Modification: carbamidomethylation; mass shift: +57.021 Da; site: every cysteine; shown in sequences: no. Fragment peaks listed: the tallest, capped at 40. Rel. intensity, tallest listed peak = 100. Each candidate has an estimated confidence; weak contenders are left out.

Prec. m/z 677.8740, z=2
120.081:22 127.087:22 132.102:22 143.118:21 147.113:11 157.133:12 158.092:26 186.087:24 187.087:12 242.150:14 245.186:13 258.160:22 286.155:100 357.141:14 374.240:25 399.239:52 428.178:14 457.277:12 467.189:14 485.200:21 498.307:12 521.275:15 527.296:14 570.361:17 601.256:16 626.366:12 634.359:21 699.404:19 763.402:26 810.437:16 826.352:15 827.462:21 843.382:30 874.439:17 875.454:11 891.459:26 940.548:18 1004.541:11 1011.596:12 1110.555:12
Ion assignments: 132.10 is y1; 245.19 is y2; 286.16 is b2; 399.24 is b3; 498.31 is b4; 626.37 is b6; 1110.56 is b12; 258.16 is a2; 186.09 is int(GAG); 242.15 is int(AGL); 357.14 is int(GPSD); 428.18 is int(PSDAG)
Suggested sequence: VWLVGAGPSDAGLL (85%) or other (15%)
Modifications: none
Monoisotopic mass: 1353.7293 Da
Error: +3.1 ppm
Explained intensity: 38%
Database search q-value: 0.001
Source protein: uroporphyrinogen-III C-methyltransferase (cobA, A0A857DLD4)
Location: 9-22
Taxon: Dehalobacter restrictus
Observed mass: 1353.733 Da
Cleavage: one end was not made by the enzyme
Order not fixed by the main ion series: V1-W2, G5-A6, G7-G12

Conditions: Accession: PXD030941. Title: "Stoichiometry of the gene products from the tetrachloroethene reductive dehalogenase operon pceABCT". The sample derives from Dehalobacter restrictus. Peptides were generated by digestion with trypsin. MS/MS on Orbitrap Exploris 480, fragmentation by HCD.